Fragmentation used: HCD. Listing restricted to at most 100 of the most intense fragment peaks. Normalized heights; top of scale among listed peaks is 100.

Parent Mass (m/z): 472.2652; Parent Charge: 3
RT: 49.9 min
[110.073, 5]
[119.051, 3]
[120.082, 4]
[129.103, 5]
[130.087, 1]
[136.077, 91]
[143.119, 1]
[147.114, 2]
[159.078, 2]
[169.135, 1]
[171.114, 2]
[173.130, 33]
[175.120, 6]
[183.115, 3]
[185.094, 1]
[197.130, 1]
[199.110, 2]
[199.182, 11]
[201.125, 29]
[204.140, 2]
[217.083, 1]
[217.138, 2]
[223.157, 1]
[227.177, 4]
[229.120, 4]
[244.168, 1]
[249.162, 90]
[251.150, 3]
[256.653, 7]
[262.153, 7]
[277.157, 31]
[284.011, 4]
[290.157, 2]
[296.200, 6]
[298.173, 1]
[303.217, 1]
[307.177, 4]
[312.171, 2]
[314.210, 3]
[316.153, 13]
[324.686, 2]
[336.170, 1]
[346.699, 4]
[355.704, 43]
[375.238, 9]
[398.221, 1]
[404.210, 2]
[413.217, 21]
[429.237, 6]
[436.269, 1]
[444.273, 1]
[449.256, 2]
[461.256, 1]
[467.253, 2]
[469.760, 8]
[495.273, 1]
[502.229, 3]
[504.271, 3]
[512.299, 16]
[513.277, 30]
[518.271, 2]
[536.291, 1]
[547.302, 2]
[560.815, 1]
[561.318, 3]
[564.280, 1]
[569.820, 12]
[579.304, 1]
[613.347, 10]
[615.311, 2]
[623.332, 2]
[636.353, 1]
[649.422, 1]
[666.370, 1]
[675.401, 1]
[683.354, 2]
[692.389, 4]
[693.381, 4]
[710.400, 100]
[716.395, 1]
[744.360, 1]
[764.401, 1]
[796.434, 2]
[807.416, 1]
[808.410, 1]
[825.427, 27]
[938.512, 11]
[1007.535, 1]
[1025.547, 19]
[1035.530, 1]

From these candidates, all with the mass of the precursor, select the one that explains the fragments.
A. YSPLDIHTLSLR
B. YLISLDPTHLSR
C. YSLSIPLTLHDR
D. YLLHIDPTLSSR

B = YLISLDPTHLSR. Matching the b and y ions to the spectrum gives 3 for A, 17 for B, 1 for C and 6 for D.

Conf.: confident
Ion assignments:
175.120	y1
262.153	y2
375.238	y3
512.299	y4
256.653	y4^2
613.347	y5
307.177	y5^2
710.400	y6
355.704	y6^2
825.427	y7
413.217	y7^2
938.512	y8
469.760	y8^2
1025.547	y9
513.277	y9^2
569.820	y10^2
277.157	b2
495.273	y4-NH3
298.173	y5-H2O^2
692.389	y6-H2O
346.699	y6-H2O^2
807.416	y7-H2O
404.210	y7-H2O^2
1007.535	y9-H2O
504.271	y9-H2O^2
560.815	y10-H2O^2
249.162	a2
171.114	int PT-CO
173.130	int IS-CO
183.115	int IS-H2O
199.110	int PT
199.182	int LI-CO
201.125	int IS
223.157	int HL-CO
227.177	int LI
229.120	int LD
251.150	int HL
296.200	int LIS-H2O
314.210	int LIS
316.153	int SLD
336.170	int PTH
429.237	int ISLD
449.256	int PTHL
536.291	int PTHLS
110.073	immonium H
136.077	immonium Y